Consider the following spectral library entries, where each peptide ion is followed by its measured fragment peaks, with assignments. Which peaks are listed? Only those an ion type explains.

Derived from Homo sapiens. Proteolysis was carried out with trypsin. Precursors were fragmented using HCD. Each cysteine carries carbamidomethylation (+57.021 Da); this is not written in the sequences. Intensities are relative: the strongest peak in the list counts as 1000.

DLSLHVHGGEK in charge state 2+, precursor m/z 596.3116
110.07:436 "immonium H"
129.10:350 "y1-H2O"
130.09:206 "y1-NH3"
147.11:250 "y1"
201.12:1000 "a2"
229.12:390 "b2"
237.14:95 "HV internal"
298.14:334 "b3-H2O"
316.15:271 "b3"
333.18:89 "y3"
338.18:91 "SLH internal"
381.15:99 "HGGE internal"
382.20:395 "y7^2"
390.20:379 "y4"
438.74:95 "y8^2"
482.26:365 "y9^2"
509.25:93 "y5-H2O"
527.26:524 "y5"
538.30:92 "a5"
538.80:192 "y10^2"
566.30:198 "b5"
587.31:128 "precursor-H2O^2"
587.80:105 "precursor-NH3^2"
626.33:389 "y6"
665.37:136 "b6"
763.39:486 "y7"
876.47:128 "y8"
963.50:268 "y9"
Match probability: 0.99